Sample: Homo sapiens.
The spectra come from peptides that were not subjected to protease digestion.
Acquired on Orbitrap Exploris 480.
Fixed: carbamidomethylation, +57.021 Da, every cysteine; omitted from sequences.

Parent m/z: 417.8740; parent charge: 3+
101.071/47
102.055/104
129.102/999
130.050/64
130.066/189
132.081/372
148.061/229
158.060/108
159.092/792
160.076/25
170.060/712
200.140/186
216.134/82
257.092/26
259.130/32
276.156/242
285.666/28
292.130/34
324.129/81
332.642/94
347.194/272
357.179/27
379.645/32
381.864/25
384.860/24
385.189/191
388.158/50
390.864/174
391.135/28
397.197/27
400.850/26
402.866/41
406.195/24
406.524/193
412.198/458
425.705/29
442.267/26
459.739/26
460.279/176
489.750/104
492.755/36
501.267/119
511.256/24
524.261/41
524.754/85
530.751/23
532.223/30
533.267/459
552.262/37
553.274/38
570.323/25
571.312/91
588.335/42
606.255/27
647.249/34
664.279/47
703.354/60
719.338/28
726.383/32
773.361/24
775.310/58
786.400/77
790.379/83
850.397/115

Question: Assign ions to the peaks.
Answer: 148.06 y1 +E, 276.16 y2 +K, 347.19 y3 +A, 460.28 y4 +L, 588.34 y5 +Q, 703.35 y6 +D, 850.40 y7 +M(+15.99), 425.71 y7(2+), 489.75 y8(2+) +K, 533.27 y9(2+) +S, 664.28 b5, 332.64 b5(2+), 130.05 y1-H2O, 259.13 y2-NH3, 130.07 y2-NH3(2+), 442.27 y4-H2O, 570.32 y5-H2O, 571.31 y5-NH3, 285.67 y5-H2O(2+), 786.40 y7-CH4SO, 501.27 y9-CH4SO(2+), 524.26 y9-H2O(2+), 524.75 y9-NH3(2+), 385.19 b3-NH3, 532.22 b4-NH3, 647.25 b5-NH3, 324.13 b5-NH3(2+), 775.31 b6-NH3, 388.16 b6-NH3(2+), 412.20 precursor-NH3(3+), 200.14 internal AK, 216.13 internal SK, 357.18 internal DQL, 101.07 immonium Q, 102.06 immonium E, 159.09 immonium W

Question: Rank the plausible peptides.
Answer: WSKM(+15.99)DQLAKE
Estimated confidence: 99%

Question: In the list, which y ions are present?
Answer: y1, y2, y3, y4, y5, y6, y7, y8 and y9.